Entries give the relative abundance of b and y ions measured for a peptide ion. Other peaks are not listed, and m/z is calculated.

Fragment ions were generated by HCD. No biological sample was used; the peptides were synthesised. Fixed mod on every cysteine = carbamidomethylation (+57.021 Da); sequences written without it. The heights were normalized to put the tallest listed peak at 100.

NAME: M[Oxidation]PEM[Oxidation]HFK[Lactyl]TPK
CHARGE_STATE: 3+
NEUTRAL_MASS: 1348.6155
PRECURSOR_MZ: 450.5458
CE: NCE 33
mz, rel_int, assignment
147.1128, 100, y1
244.1656, 99, y2
245.0954, 13, b2
345.2133, 39, y3
346.7025, 16, y5(2+)
374.1380, 7, b3
415.2320, 26, y6(2+)
488.7497, 17, y7(2+)
503.2121, 4, b7(2+)
521.1735, 4, b4
545.3293, 41, y4
553.2710, 11, y8(2+)
601.7974, 25, y9(2+)
692.3978, 55, y5
829.4567, 22, y6
976.4921, 4, y7
1105.5347, 1, y8

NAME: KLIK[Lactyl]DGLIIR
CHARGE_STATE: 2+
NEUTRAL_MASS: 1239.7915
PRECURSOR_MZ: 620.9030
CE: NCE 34
mz, rel_int, assignment
175.1190, 46, y1
242.1863, 11, b2
288.2030, 10, y2
355.2704, 10, b3
401.2871, 9, y3
500.3135, 9, y8(2+)
571.3926, 56, y5
670.4134, 5, b5
686.4196, 50, y6
840.5189, 6, b7
886.5356, 71, y7
953.6030, 9, b8
999.6197, 100, y8
1112.7037, 50, y9

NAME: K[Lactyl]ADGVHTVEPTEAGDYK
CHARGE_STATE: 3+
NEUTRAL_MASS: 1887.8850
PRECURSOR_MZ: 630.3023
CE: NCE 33
mz, rel_int, assignment
147.1128, 41, y1
272.1605, 18, b2
310.1761, 77, y2
340.6718, 19, b6(2+)
387.1874, 33, b3
391.1956, 50, b7(2+)
425.2031, 11, y3
440.7060, 13, y8(2+)
440.7298, 9, b8(2+)
444.2089, 8, b4
482.2245, 26, y4
505.2511, 15, b9(2+)
543.2773, 12, b5
553.2617, 25, y5
673.8148, 19, y12(2+)
680.3362, 14, b6
682.3043, 20, y6
781.3839, 20, b7
783.3519, 24, y7
809.3732, 23, y15(2+)
844.8917, 22, y16(2+)
880.4047, 100, y8
1108.5157, 26, y10
1209.5634, 18, y11

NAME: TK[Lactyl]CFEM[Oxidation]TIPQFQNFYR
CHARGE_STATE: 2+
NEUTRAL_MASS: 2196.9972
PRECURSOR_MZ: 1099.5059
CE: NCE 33
mz, rel_int, assignment
175.1190, 9, y1
302.1711, 15, b2
338.1823, 3, y2
485.2507, 2, y3
599.2936, 2, y4
727.3522, 4, y5
874.4206, 4, y6
1002.4792, 2, y7
1099.5320, 100, y8
1196.5326, 2, b9
1212.6160, 11, y9
1313.6637, 8, y10
1460.6991, 4, y11
1736.8101, 4, y13

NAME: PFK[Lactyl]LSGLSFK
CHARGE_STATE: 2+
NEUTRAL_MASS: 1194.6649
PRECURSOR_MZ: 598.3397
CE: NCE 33
mz, rel_int, assignment
147.1128, 38, y1
245.1284, 36, b2
294.1812, 26, y2
381.2133, 32, y3
445.2445, 83, b3
476.2791, 3, y8(2+)
494.2973, 6, y4
549.8134, 10, y9(2+)
551.3188, 19, y5
558.3286, 11, b4
638.3508, 70, y6
645.3607, 4, b5
702.3821, 9, b6
751.4349, 85, y7
815.4662, 4, b7
902.4982, 6, b8
951.5510, 100, y8
1098.6194, 56, y9

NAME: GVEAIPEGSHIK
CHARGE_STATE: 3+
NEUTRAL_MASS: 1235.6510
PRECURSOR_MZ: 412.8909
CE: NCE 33
mz, rel_int, assignment
147.1128, 32, y1
157.0972, 51, b2
260.1969, 14, y2
271.1583, 1, y5(2+)
286.1397, 8, b3
357.1768, 6, b4
384.2060, 62, y7(2+)
397.2558, 9, y3
476.2665, 1, y9(2+)
484.2878, 4, y4
541.3093, 44, y5
670.3519, 37, y6
767.4046, 100, y7
880.4887, 2, y8

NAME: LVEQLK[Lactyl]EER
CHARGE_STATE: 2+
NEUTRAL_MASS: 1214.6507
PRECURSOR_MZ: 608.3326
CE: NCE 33
mz, rel_int, assignment
175.1190, 11, y1
213.1598, 22, b2
304.1616, 12, y2
317.1638, 1, y4(2+)
342.2024, 4, b3
373.7058, 4, y5(2+)
433.2041, 20, y3
437.7351, 1, y6(2+)
470.2609, 3, b4
502.2564, 1, y7(2+)
551.7906, 1, y8(2+)
583.3450, 1, b5
633.3203, 32, y4
746.4043, 32, y5
783.4611, 1, b6
874.4629, 30, y6
1003.5055, 100, y7
1102.5739, 12, y8

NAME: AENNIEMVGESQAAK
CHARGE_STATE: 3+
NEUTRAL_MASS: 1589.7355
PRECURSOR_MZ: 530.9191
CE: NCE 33
mz, rel_int, assignment
147.1128, 14, y1
201.0870, 35, b2
218.1499, 6, y2
315.1299, 56, b3
417.2456, 3, y4
504.2776, 49, y5
633.3203, 100, y6
695.8352, 2, y13(2+)

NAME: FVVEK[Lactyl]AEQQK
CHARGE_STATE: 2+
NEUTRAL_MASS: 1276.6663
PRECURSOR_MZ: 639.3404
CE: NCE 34
mz, rel_int, assignment
147.1128, 15, y1
247.1441, 89, b2
275.1714, 11, y2
346.2125, 12, b3
402.2165, 5, y6(2+)
403.2299, 14, y3
466.7378, 3, y7(2+)
475.2551, 4, b4
516.2720, 4, y8(2+)
532.2725, 22, y4
603.3097, 54, y5
675.3712, 2, b5
746.4083, 1, b6
803.4258, 60, y6
932.4683, 61, y7
1031.5367, 100, y8
1130.6052, 7, y9